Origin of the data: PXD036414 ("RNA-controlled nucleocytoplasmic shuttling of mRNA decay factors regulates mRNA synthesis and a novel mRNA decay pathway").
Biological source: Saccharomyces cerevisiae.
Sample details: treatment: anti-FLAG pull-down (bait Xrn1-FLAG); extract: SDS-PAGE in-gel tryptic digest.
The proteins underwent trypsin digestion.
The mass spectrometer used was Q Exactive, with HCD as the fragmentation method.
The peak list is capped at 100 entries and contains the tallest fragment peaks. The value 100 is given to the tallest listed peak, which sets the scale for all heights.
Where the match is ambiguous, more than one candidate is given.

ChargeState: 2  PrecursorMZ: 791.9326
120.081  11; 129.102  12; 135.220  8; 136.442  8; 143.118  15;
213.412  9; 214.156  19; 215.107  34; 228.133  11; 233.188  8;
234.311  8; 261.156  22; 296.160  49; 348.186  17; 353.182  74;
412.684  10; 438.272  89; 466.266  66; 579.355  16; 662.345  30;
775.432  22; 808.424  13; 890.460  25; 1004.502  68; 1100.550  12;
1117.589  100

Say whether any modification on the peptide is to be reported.
Yes, namely cyclisation to pyroglutamate on the N-terminus.

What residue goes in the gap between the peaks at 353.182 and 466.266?
Gap of 113.084 observed, consistent with residue mass 113.084 for leucine or isoleucine (L/I).

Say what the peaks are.
261.156: y2 +NK; 348.186: y3 +S; 662.345: y6 +SNL; 775.432: y7 +L; 890.460: y8 +D; 1004.502: y9 +N; 1117.589: y10 +L; 296.160: b3 +[-17.0265]-QLA; 353.182: b4 +G; 466.266: b5 +I; 579.355: b6 +L; 808.424: b8 +ND; 129.102: y1-H2O; 1100.550: y10-NH3; 438.272: a5; 228.133: int(LN)

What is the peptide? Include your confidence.
[-17.0265]-QLAGILNDLSNLSNK
Conf.: high
Alternatives: none in contention

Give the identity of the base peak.
m/z 1117.589 corresponds to y10, i.e. the last 10 residues (LNDLSNLSNK), charge 1+.

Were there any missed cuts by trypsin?
No missed cleavages.

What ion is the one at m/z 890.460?
Peak m/z 890.460 -> y8: the last 8 residues (DLSNLSNK), charge 1+.